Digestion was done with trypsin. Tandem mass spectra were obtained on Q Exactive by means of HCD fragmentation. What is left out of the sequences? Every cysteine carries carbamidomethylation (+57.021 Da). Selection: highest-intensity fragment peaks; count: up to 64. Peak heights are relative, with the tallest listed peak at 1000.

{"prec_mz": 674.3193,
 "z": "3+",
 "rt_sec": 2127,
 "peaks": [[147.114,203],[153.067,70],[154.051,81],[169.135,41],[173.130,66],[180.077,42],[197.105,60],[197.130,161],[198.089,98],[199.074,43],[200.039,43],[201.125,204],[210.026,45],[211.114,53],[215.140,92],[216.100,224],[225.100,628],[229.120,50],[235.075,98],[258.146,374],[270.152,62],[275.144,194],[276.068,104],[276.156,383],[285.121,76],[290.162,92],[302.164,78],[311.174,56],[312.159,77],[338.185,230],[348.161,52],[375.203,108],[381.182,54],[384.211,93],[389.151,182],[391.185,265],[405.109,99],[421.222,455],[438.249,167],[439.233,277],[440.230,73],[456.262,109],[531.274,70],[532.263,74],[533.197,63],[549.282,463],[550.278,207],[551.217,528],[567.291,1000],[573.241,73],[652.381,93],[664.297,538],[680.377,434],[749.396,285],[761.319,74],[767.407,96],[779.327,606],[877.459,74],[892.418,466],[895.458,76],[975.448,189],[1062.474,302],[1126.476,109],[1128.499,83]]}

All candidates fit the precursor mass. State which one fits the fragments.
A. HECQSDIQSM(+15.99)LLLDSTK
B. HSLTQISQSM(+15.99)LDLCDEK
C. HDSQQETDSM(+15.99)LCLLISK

B - HSLTQISQSM(+15.99)LDLCDEK. In terms of matched b and y ions, the counts are 1 for A, 16 for B and 1 for C.

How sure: 99%
Fragment assignments: y1 147.11; y2 276.16; y3 391.19; y4 551.22; y5 664.30; y6 779.33; y7 892.42; y9 1126.48; b2 225.10; b3 338.19; b4 439.23; b5 567.29; b6 680.38; b7 767.41; b7²⁺ 384.21; b8 895.46; y2-H2O 258.15; y6-H2O 761.32; y8-CH4SO 975.45; b4-H2O 421.22; b4-H2O²⁺ 211.11; b5-H2O 549.28; b5-H2O²⁺ 275.14; b7-H2O 749.40; b7-H2O²⁺ 375.20; b8-H2O 877.46; a2 197.11; a6 652.38; internal SL-CO 173.13; internal LT-H2O 197.13; internal SQ-H2O 198.09; internal SL 201.13; internal LT 215.14; internal SQ 216.10; internal LD 229.12; internal SM(+15.99) 235.08; internal CD 276.07; internal SM(+15.99)L 348.16; internal DLC 389.15; internal CDE 405.11